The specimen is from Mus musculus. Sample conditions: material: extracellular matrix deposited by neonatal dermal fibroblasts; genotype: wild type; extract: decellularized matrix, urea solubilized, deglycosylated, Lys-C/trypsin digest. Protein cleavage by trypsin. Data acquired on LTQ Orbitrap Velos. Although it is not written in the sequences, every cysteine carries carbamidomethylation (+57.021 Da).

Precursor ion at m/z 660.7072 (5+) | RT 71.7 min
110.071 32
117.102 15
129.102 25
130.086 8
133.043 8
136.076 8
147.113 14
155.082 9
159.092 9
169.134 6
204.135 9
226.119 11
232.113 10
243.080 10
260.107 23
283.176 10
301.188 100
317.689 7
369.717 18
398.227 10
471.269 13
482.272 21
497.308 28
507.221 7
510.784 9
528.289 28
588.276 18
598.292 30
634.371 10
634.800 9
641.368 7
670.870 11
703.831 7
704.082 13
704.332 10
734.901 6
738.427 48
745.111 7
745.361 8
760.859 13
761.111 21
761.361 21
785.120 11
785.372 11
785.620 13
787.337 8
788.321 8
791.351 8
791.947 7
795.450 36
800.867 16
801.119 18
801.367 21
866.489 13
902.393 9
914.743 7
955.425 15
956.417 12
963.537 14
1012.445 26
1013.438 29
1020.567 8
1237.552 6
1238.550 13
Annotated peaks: 301.19 [y3] | 110.07 [H immonium] | 497.31 [y5] | 129.10 [y1-H2O] | 260.11 [b2] | 147.11 [y1] | 232.11 [a2] | 283.18 [y3-H2O] | 634.37 [y6] | 159.09 [W immonium] | 204.14 [y2] | 791.35 [y13(2+)] | 133.04 [C(cam) immonium] | 130.09 [y1-NH3] | 317.69 [y6(2+)]
Possible identities:
1. VCLDIRM(+15.99)EHCFLKWDEDECIHPVPGK, 90%
Chemical formula: C143H219N39O43S4
Monoisotopic mass: 3298.5032 Da
Matched intensity: 30%
Cleavages seen: 7 of 25
Protein match: Fibrillin-2 (Fbn2, Q61555)
Location: 987-1012
Organism: Mus musculus
Precursor neutral mass: 3298.500 Da
Order taken from the database: V1-C2, L3-K13, W14-I20, P22-V23